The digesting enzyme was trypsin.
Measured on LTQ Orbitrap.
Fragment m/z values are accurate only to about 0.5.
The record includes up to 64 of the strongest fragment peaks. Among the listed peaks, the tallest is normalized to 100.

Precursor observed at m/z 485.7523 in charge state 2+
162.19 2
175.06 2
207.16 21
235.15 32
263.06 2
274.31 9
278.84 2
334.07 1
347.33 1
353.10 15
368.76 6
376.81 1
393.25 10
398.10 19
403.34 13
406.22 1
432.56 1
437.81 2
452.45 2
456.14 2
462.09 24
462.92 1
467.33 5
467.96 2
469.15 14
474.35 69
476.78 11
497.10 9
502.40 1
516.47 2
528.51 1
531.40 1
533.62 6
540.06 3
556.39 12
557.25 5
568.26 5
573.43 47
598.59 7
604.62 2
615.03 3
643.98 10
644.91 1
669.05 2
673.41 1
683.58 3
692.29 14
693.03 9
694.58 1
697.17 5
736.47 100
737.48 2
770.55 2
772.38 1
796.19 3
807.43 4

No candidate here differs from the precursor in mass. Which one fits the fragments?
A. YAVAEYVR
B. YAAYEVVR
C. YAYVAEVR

Option C. Matched b and y ions stand at 9 for A, 11 for B and 14 for C.

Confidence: secure, 99%
Peak identities:
ion	m/z
y1	175.06
a2	207.16
b2	235.15
y2	274.31
y6++	368.76
b3	398.10
y3	403.34
y4	474.35
prec-H2O++	476.78
b4	497.10
y5-NH3	556.39
y5-NH3 M+1	557.25
b5	568.26
y5	573.43
y6	736.47
y6 M+1	737.48
y7	807.43